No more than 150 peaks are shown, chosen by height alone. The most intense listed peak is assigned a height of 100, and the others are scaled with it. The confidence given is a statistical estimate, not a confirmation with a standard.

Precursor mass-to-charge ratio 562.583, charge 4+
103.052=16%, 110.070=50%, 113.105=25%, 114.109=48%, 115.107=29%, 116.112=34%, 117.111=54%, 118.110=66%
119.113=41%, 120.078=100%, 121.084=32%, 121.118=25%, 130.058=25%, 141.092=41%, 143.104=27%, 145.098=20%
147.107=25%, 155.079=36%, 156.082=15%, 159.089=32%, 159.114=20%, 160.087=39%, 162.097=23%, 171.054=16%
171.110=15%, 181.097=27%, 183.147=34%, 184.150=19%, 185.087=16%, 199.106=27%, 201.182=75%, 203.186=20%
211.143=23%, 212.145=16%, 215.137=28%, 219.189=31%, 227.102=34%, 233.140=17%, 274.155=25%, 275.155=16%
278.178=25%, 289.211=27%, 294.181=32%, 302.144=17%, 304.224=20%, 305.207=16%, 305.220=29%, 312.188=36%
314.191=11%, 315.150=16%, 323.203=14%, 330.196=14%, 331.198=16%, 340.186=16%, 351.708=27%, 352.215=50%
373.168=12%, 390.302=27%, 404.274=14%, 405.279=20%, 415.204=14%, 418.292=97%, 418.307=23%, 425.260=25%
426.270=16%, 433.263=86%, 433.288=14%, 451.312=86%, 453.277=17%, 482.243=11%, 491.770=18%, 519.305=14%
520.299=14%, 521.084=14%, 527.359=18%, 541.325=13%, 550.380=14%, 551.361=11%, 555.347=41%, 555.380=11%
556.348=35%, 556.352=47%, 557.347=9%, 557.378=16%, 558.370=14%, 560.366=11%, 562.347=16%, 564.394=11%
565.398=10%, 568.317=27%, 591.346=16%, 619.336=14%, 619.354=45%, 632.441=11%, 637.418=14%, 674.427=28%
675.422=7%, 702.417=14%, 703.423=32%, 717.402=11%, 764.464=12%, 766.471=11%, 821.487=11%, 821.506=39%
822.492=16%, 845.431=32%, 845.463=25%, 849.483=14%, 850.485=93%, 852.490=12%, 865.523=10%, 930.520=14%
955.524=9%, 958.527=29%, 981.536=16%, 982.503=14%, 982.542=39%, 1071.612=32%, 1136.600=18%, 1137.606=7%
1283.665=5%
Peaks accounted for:
reporter ion	113.105
reporter ion	114.109
reporter ion	115.107
reporter ion	116.112
reporter ion	117.111
reporter ion	118.110
reporter ion	119.113
reporter ion	121.118
immonium W	159.089
a1+	405.279
b1+	433.263
y1+	451.312
y2+	550.380
a2+	591.346
b2+	619.354
y3+	637.418
y4+	766.471
b4+	845.431
y5+	865.523
b5+	958.527
b6+	1071.612
Candidate peptides:
- [iTRAQ8plex]-QWPELIPTLVESVK[iTRAQ8plex] - firm, 99%
Mods: an iTRAQ 8-plex tag on the N-terminus and an iTRAQ 8-plex tag on K14
Calculated mass: 2246.3136 Da
Cleavages seen: 10 of 13
From protein: Importin-11 (Ipo11, Q8K2V6)
Location: 124-137
Taxon: Mus musculus
Neutral mass: 2246.303 Da
Order taken from the database: P3-E4, P7-L9

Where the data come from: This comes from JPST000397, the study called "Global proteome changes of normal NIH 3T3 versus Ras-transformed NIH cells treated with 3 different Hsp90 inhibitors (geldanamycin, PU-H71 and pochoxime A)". Sample from Mus musculus. Sample conditions: material: cultured fibroblast cells; time: 24 h treatment; medium: DMEM with 10% fetal bovine serum; mixed in run: normal NIH-3T3 and Ras-transformed NIH-3T3 cells treated with vehicle (DMSO), geldanamycin, PU-H71 or pochoxime A. Enzymatic digestion was performed using trypsin. The peptides were measured on TripleTOF 5600.